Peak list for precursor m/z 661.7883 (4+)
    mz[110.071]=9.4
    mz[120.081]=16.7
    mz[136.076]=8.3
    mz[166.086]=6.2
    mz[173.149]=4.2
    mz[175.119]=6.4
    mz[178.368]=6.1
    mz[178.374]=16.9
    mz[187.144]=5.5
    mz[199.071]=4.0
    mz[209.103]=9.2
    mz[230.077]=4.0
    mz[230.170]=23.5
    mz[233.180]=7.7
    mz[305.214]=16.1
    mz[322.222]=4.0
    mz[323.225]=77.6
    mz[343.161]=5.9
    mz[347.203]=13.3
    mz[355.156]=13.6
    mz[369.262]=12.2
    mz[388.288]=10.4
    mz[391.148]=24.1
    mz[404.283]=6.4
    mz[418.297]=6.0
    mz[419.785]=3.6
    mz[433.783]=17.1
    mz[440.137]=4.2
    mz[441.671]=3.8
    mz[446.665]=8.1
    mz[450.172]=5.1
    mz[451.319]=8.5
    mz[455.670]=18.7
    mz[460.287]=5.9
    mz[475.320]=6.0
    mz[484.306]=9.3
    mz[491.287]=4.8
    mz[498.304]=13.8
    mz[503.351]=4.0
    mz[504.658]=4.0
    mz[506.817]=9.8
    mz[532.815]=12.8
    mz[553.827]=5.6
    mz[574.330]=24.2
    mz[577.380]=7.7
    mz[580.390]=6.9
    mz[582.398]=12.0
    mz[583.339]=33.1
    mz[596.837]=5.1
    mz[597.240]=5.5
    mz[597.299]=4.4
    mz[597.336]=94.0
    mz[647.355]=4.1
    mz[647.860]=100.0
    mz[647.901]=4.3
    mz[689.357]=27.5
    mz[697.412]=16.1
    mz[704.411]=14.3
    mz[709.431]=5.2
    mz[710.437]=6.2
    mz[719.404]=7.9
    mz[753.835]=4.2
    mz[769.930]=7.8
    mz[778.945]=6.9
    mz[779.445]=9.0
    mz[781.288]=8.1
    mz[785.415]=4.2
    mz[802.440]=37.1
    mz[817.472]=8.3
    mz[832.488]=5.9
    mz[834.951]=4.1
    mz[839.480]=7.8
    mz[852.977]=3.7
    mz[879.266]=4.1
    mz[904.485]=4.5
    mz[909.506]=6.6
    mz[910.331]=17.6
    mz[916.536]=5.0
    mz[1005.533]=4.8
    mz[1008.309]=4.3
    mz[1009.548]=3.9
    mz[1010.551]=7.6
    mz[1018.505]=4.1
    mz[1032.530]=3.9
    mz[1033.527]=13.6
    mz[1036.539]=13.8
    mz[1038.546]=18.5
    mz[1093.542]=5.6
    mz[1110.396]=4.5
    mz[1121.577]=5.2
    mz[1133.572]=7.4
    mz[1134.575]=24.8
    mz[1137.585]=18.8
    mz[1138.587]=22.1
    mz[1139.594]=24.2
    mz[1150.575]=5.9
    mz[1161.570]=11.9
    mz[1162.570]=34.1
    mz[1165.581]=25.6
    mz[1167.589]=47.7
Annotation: 802.44 (y7) | 689.36 (y6) | 574.33 (y5) | 120.08 (F immonium) | 305.21 (whole tag) | 347.20 (y3) | 110.07 (H immonium) | 175.12 (y1) | 460.29 (y4) | 785.42 (y7-NH3)
Assignment: [TMTpro]-HADGS[Phospho]FS[Phospho]DEMSTILDNLATR
Conf.: speculative, 30%
Other candidates: [TMTpro]-HADGSFSDEMS[Phospho]T[Phospho]ILDNLATR - speculative, 20%; [TMTpro]-HADGSFS[Phospho]DEMS[Phospho]TILDNLATR - speculative, 15%; [TMTpro]-HADGS[Phospho]FSDEMS[Phospho]TILDNLATR - speculative, 15%
Positional isomers that this scan does not fully resolve.
Measured neutral mass: 2643.124 Da

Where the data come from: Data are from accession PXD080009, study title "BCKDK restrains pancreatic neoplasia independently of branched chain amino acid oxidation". The sample comes from Mus musculus. Experimental condition: material: pancreas tissue; extract: phosphopeptide enrichment (Fe-NTA). Proteins were subjected to digestion with trypsin. Acquired on Orbitrap Fusion Lumos with HCD.